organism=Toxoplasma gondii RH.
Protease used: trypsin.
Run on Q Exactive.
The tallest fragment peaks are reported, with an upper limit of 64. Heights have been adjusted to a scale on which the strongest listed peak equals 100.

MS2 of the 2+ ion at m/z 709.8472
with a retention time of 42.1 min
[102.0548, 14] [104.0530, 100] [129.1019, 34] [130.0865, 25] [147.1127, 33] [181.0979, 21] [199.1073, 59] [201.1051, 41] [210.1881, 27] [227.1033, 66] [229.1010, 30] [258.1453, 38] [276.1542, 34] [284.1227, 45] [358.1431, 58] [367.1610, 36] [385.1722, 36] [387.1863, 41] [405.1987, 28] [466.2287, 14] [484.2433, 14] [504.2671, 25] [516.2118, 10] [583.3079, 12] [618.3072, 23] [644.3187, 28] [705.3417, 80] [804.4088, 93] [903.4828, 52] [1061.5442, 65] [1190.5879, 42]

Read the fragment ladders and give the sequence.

The precursor ion (m/z 709.8472, charge 2+) has a neutral mass of 1417.680 Da.

From a start of water plus a proton (19.018), the y ions read from the C-terminal end:
y1 147.1127: +128.0949 = K
y2 276.1542: +129.0415 = E
y3 405.1987: +129.0445 = E
y4 504.2671: +99.0684 = V
y5 618.3072: +114.0401 = N
y6 705.3417: +87.0345 = S
y7 804.4088: +99.0671 = V
y8 903.4828: +99.0740 = V
y10 1061.5442: +158.0614 = tentatively A + S, or G + T, order unknown
y11 1190.5879: +129.0437 = E
MH+ exceeds the last y ion by 228.10, corresponding to tentatively D + L/I, or E + V, or M + P, or N + N, order unknown

We read the b series from the N-terminus, starting from a proton (1.007):
b2 229.1010: +228.0937 = tentatively D + L/I, or E + V, or M + P, or N + N, order unknown
b3 358.1431: +129.0421 = E
b5 516.2118: +158.0687 = tentatively A + S, or G + T, order unknown

So far the sequence reads [228.0937]E[158.0687]VVSNVEEK, with masses in place of the unread parts.

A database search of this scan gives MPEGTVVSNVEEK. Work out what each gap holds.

- MP: calculated 228.093, observed 228.0937
- GT: calculated 158.069, observed 158.0687
The whole peptide comes to 1417.676 Da, against 1417.680 measured.

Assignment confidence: 0.99
Peak assignments: {"102.0548": "imm. E", "104.0530": "imm. M", "129.1019": "y1-H2O", "130.0865": "y1-NH3", "147.1127": "y1", "199.1073": "int. PE-CO", "201.1051": "a2", "227.1033": "int. PE", "229.1010": "b2", "258.1453": "y2-H2O", "276.1542": "y2", "284.1227": "int. PEG", "358.1431": "b3", "385.1722": "int. PEGT", "387.1863": "y3-H2O", "405.1987": "y3", "484.2433": "int. PEGTV", "504.2671": "y4", "516.2118": "b5", "583.3079": "int. PEGTVV", "618.3072": "y5", "644.3187": "y12++", "705.3417": "y6", "804.4088": "y7", "903.4828": "y8", "1061.5442": "y10", "1190.5879": "y11"}